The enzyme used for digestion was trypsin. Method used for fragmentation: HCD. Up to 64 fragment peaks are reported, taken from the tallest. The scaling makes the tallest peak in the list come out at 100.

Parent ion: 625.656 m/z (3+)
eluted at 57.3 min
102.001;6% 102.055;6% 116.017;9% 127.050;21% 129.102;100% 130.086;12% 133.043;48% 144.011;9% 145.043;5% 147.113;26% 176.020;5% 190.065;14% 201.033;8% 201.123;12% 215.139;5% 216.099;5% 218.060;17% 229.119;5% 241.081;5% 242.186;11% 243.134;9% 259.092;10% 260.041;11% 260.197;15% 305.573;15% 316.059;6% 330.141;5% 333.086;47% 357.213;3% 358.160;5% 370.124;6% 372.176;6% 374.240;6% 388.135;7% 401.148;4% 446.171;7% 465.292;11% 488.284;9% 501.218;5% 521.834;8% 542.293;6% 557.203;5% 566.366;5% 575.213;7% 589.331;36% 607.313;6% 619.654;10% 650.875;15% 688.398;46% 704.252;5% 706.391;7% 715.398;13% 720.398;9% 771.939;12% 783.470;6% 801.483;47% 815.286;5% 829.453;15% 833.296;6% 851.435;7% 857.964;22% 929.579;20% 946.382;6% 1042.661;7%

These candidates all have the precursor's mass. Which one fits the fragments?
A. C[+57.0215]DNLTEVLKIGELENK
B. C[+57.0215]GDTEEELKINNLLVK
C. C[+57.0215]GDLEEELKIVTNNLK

Candidate C.

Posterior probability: 99%
Matched peaks:
102.055  imm(E)
129.102  y(1)-H2O
130.086  y(1)-NH3
133.043  a(1)
147.113  y(1)
190.065  a(2)
201.123  internal VT
215.139  internal LE-CO
216.099  internal TN
218.060  b(2)
229.119  internal DL
241.081  internal EE-H2O
242.186  y(2)-H2O
243.134  internal LE
259.092  internal EE
260.197  y(2)
330.141  internal TNN
333.086  b(3)
357.213  y(3)-NH3
358.160  internal DLE
370.124  internal EEE-H2O
372.176  internal LEE
374.240  y(3)
388.135  internal EEE
446.171  b(4)
465.292  y(8)^2
488.284  y(4)
501.218  internal LEEE
521.834  y(9)^2
557.203  b(5)-H2O
575.213  b(5)
589.331  y(5)
619.654  p-H2O^3
650.875  y(11)^2
688.398  y(6)
704.252  b(6)
706.391  y(12)-H2O^2
715.398  y(12)^2
771.939  y(13)^2
783.470  y(7)-H2O
801.483  y(7)
815.286  b(7)-H2O
829.453  y(14)^2
833.296  b(7)
857.964  y(15)^2
929.579  y(8)
946.382  b(8)
1042.661  y(9)
Probably co-isolated: AGKPVIC[+57.0215]ATQMLESMIK, 3+, precursor 626.33. Ions: b(6) 566.366, y(5) 607.313, y(6) 720.398, y(7) 851.435